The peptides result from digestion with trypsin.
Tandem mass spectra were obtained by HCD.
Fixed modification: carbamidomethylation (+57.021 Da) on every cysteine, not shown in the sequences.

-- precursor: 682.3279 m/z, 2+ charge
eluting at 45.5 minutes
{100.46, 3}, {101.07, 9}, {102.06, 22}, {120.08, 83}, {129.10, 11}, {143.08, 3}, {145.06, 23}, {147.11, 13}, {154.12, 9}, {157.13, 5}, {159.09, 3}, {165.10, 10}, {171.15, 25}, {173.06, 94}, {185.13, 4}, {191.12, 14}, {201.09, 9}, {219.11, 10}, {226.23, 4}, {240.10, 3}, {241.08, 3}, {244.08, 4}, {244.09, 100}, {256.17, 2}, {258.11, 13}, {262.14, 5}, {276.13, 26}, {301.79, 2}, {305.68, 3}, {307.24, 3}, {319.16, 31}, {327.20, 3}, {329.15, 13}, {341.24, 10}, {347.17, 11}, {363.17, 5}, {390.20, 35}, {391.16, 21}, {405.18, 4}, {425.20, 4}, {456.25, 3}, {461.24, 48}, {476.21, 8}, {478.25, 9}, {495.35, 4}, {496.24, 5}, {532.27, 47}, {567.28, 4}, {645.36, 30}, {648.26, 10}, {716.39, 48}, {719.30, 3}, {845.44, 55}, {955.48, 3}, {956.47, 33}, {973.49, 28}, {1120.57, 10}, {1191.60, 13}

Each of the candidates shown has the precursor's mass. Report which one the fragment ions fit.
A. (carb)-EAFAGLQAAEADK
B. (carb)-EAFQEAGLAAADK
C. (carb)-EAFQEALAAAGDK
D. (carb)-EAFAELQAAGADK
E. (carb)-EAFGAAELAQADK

(C)

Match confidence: fairly confident
Assignments:
  244.09 b2
  173.06 b1
  120.08 immonium F
  845.44 y9
  716.39 y8
  461.24 y5
  532.27 y6
  390.20 y4
  956.47 y10-NH3
  319.16 y3
  645.36 y7
  973.49 y10
  276.13 int. FQ
  145.06 a1
  102.06 immonium E
  391.16 b3
  191.12 int. AF-CO
  258.11 int. QE
  329.15 int. QEA
  147.11 y1
  1191.60 y12
  347.17 int. AFQ
  129.10 y1-H2O
  219.11 int. AF
  648.26 b5
  1120.57 y11
  201.09 int. EA
  101.07 immonium Q
  478.25 y10-H2O²⁺
  476.21 int. AFQE
  363.17 a3
  157.13 int. AL-CO
  262.14 y2
  185.13 int. AL
  405.18 int. FQE
  955.48 y10-H2O
  719.30 b6
  143.08 int. AA
  327.20 int. ALAA
  240.10 int. QE-H2O
  256.17 int. ALA